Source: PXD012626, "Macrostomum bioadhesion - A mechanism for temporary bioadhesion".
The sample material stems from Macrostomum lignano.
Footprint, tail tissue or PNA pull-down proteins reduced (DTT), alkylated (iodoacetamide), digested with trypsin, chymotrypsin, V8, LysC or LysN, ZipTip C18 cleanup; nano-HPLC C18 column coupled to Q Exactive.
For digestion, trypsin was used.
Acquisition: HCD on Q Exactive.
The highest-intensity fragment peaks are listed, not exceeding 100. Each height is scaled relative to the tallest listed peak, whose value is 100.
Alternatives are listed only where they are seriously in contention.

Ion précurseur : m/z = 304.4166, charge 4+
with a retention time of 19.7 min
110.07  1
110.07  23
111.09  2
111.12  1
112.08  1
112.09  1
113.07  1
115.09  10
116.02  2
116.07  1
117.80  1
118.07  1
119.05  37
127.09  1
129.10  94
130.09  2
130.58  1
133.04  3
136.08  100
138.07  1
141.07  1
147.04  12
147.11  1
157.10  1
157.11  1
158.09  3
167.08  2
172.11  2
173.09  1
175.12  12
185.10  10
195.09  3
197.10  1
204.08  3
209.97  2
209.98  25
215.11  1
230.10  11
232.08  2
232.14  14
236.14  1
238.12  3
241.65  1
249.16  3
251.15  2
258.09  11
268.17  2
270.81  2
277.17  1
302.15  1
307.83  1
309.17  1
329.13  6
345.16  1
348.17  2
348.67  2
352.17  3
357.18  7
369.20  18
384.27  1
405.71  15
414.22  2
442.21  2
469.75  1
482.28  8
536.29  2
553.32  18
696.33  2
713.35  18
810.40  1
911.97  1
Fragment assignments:
110.07 immonium H
112.09 immonium R-NH3
133.04 immonium C(cam)
136.08 immonium Y
157.11 y1-H2O
158.09 y1-NH3
175.12 y1
185.10 y3++
195.09 internal HG
204.08 internal C[+57.0215]A-CO
215.11 y2-NH3
230.10 internal PC[+57.0215]-CO
232.08 internal C[+57.0215]A
232.14 y2
241.65 y4++
249.16 a2
251.15 internal LH
258.09 internal PC[+57.0215]
270.81 y7+++
277.17 y5++
329.13 internal PC[+57.0215]A
345.16 internal C[+57.0215]AL
348.67 y6-NH3++
352.17 y3-NH3
357.18 y6++
369.20 y3
405.71 y7++
442.21 internal PC[+57.0215]AL
469.75 y8++
482.28 y4
536.29 y5-NH3
553.32 y5
696.33 y6-NH3
713.35 y6
810.40 y7
Suggested sequence: YIKPC[+57.0215]ALHGR (0.99)
Mods: carbamidomethylation on C5
Precursor mass error: -1.4 ppm
Bonds covered: 8 of 9
Neutral mass: 1213.637 Da
Stretches of unproven order: Y1-I2